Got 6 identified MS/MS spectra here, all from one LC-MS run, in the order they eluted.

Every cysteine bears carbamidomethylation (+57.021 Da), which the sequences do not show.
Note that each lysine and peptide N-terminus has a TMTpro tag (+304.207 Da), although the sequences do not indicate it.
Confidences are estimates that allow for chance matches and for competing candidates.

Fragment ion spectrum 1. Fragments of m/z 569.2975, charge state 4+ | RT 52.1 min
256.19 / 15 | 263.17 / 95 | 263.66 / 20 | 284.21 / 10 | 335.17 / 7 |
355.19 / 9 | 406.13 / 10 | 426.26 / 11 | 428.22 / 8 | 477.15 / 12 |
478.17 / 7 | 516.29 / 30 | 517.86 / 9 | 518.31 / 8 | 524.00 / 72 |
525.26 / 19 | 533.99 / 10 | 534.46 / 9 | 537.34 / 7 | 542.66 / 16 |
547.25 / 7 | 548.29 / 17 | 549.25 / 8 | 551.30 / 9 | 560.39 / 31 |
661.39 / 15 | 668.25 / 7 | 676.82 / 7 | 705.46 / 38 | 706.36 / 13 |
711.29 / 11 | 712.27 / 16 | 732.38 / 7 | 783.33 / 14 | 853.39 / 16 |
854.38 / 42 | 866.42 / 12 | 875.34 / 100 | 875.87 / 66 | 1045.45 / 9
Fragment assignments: 428.22 y(3); 525.26 y(4); 263.17 y(4)(2+); 668.25 y(11)(2+); 524.00 y(13)(3+); 705.46 b(4); 875.34 b(13)(2+); 676.82 b(10)-18(2+); 866.42 b(13)-18(2+); 548.29 a(3); 706.36 b(4) M+1
Interpretation: VATEPHSASWTYDPPRR
Estimated confidence: 0.90
Error: +4.2 ppm
Order not shown by the fragments: V1-E4, P5-H6, S7-D13, P15-R17

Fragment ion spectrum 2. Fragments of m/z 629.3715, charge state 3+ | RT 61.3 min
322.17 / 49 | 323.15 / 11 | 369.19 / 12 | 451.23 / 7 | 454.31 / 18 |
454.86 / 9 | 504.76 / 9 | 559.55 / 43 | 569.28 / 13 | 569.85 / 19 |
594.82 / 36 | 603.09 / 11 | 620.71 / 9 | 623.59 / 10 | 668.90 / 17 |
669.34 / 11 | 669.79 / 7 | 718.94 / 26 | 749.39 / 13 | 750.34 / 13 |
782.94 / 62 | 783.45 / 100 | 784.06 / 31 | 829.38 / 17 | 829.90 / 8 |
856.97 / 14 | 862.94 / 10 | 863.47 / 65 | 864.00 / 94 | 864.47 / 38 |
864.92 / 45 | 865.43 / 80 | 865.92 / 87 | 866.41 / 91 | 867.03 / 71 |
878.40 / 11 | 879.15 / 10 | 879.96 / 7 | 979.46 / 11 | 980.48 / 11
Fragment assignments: 322.17 y(2); 451.23 y(3); 749.39 y(7); 878.40 y(8); 979.46 y(9); 369.19 b(1)(2+); 454.31 b(3)(2+); 504.76 b(4)(2+); 569.28 b(5)(2+); 668.90 b(8)(2+); 718.94 b(9)(2+); 783.45 b(10)(2+); 856.97 b(11)(2+); 623.59 precursor-18(3+)
Interpretation: KGITEGAAVEFR
Estimated confidence: 0.99
Error: +0.4 ppm
Order not shown by the fragments: G2-I3, G6-A8

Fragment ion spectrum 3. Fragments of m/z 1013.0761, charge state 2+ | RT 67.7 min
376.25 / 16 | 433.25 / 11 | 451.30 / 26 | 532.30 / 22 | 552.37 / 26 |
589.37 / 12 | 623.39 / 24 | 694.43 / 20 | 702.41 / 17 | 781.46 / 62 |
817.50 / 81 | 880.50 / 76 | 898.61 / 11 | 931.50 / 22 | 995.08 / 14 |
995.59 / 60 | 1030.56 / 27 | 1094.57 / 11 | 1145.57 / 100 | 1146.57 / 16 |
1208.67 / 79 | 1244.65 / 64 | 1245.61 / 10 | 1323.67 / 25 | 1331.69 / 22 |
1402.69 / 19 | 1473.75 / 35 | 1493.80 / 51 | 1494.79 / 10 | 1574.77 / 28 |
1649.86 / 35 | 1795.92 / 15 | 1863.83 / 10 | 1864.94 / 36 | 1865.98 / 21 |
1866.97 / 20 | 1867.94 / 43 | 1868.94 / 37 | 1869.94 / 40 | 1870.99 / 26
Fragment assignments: 451.30 y(1); 552.37 y(2); 623.39 y(3); 694.43 y(4); 781.46 y(5); 880.50 y(6); 995.59 y(7); 1094.57 y(8); 1208.67 y(9); 1323.67 y(10); 1493.80 y(12); 1649.86 y(14); 376.25 b(1); 433.25 b(2); 532.30 b(3); 589.37 b(4); 702.41 b(5); 817.50 b(6); 931.50 b(7); 1030.56 b(8); 1145.57 b(9); 1244.65 b(10); 1331.69 b(11); 1402.69 b(12); 1473.75 b(13); 1574.77 b(14); 1146.57 b(9) M+1; 1245.61 b(10) M+1; 1494.79 y(12) M+1
Interpretation: AGVGLDNVDVSAATK
Estimated confidence: 0.99
Error: -1.1 ppm
Order not shown by the fragments: none

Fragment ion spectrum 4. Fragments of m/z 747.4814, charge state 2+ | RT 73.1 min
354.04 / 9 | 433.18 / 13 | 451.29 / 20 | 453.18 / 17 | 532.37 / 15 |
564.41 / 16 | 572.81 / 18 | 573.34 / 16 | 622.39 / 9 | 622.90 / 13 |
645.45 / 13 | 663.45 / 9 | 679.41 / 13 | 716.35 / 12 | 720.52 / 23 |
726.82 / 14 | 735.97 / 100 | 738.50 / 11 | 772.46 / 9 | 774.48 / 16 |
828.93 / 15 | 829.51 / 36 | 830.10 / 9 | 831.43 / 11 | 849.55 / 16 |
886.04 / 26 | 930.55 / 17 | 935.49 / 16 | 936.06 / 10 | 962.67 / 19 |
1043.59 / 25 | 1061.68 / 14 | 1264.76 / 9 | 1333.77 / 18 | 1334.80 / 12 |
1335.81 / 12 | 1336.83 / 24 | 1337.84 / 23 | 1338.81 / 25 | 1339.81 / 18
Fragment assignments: 451.29 y(1); 564.41 y(2); 663.45 y(3); 720.52 y(4); 849.55 y(5); 962.67 y(6); 1061.68 y(7); 532.37 b(2); 645.45 b(3); 774.48 b(4); 831.43 b(5); 930.55 b(6); 1043.59 b(7); 738.50 precursor-18(2+)
Interpretation: QVIEGVLK
Estimated confidence: 0.99
Error: +0.6 ppm
Order not shown by the fragments: none

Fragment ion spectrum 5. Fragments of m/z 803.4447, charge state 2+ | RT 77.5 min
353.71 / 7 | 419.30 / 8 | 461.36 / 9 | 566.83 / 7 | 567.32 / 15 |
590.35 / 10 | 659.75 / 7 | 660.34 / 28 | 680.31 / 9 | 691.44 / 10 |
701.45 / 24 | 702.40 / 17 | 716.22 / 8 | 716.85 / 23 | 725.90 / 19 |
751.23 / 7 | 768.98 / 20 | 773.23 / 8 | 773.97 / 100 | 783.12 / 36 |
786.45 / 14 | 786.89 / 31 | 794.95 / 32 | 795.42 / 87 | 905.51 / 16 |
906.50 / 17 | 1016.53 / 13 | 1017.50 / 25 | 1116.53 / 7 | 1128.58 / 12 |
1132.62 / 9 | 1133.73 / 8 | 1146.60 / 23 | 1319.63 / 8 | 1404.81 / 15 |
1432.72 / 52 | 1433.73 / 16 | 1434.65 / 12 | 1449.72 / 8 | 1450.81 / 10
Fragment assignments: 701.45 y(5); 1016.53 y(7); 461.36 b(1); 590.35 b(2); 905.51 b(4); 1132.62 b(6); 566.83 b(6)(2+); 659.75 b(7)(2+); 1128.58 y(8)-17; 795.42 precursor-17(2+)
Interpretation: REWENIWLR
Estimated confidence: 0.90
Error: +0.0 ppm
Order not shown by the fragments: W3-E4, N5-I6, L8-R9

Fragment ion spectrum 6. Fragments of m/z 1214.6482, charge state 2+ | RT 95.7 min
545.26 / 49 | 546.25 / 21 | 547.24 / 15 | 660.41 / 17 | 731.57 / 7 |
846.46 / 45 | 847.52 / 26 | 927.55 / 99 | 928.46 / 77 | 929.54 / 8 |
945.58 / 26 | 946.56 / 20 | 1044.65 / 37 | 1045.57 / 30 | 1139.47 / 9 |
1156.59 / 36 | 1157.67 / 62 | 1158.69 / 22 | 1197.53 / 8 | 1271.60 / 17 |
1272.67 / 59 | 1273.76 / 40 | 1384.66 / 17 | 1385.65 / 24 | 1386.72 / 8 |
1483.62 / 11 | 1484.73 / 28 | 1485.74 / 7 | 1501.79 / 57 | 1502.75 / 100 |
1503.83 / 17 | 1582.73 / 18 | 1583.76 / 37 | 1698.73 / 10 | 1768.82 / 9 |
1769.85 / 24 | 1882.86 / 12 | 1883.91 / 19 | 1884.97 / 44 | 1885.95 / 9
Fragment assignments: 545.26 y(5); 1156.59 y(11); 1271.60 y(12); 1384.66 y(13); 1483.62 y(14); 1582.73 y(15); 1768.82 y(17); 731.57 b(4); 846.46 b(5); 945.58 b(6); 1044.65 b(7); 1157.67 b(8); 1272.67 b(9); 1386.72 b(10); 1501.79 b(11); 1883.91 b(15); 1139.47 y(11)-17; 1484.73 b(11)-17; 660.41 b(3) or y(6); 927.55 y(9) or b(6)-18; 546.25 y(5) M+1; 847.52 b(5) M+1; 1045.57 b(7) M+1; 1158.69 b(8) M+1; 1273.76 b(9) M+1; 1485.74 b(11)-17 M+1
Interpretation: LEIADVVIDNDGPIDGLAER
Estimated confidence: 0.99
Error: +0.0 ppm
Order not shown by the fragments: L1-I3, G12-D15, G16-R20

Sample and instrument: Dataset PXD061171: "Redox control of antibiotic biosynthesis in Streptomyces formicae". This sample is of Streptomyces formicae origin. Digestion protease: trypsin. These are CID spectra acquired on Orbitrap Eclipse. Fragment tolerance: 0.5 m/z.